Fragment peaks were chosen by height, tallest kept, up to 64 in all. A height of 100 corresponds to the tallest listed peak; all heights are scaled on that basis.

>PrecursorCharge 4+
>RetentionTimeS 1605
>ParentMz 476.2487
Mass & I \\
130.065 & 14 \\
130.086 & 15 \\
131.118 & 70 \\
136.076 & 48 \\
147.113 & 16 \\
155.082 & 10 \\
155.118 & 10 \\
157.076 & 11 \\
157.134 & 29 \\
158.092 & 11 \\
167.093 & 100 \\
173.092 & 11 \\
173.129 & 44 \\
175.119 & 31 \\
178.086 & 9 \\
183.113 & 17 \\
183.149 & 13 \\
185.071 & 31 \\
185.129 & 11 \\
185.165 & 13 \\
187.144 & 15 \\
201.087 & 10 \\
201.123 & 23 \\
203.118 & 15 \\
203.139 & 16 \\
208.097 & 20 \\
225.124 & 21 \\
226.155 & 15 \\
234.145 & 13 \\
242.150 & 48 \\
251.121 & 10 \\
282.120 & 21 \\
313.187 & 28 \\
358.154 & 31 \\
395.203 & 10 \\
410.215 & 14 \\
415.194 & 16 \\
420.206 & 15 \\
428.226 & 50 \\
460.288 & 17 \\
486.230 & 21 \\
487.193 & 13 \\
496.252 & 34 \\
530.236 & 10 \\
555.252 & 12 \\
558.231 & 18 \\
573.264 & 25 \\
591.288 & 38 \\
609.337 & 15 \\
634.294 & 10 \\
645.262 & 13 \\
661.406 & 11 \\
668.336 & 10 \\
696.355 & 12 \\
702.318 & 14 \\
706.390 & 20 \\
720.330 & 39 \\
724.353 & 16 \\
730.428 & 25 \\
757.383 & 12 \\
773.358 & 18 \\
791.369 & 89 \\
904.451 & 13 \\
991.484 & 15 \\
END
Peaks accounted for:
| m/z | ion |
|---|---|
| 147.113 | y1 +K |
| 234.145 | y2 +S |
| 428.226 | y3 +H[+57.0215] |
| 591.288 | y4 +Y |
| 720.330 | y5 +E |
| 791.369 | y6 +A |
| 904.451 | y7 +L |
| 991.484 | y8 +S |
| 242.150 | b2 +LQ |
| 313.187 | b3 +A |
| 130.086 | y1-NH3 |
| 410.215 | y3-H2O |
| 702.318 | y5-H2O |
| 773.358 | y6-H2O |
| 225.124 | b2-NH3 |
| 487.193 | int EYH[+57.0215] |
| 558.231 | int AEYH[+57.0215] |
| 136.076 | imm(Y) |
Candidate: LQALKDGGGASLAEYH[+57.0215]SK, 90%
Calculated monoisotopic mass: 1900.9643 Da; Precursor error: +0.7 ppm; Share of listed intensity explained: 36%; Backbone bonds with an ion: 10 of 17; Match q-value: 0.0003; From protein: Apolipoprotein A-I (APOA1, A0A9L0RR06); Position in protein: 186-203; Protein's organism: Equus caballus; Neutral mass: 1900.966 Da; Residues the ladder does not order: L1-Q2, L4-A10

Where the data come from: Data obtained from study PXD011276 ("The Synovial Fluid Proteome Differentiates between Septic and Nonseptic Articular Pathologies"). The biological source of the sample is Equus caballus. Sample details: material: synovial fluid; health: healthy; collection: post mortem, abattoir; extract: ProteoMiner low-abundance protein enrichment, on-bead tryptic digest. Protease used: trypsin. Note that the instrument was Q Exactive.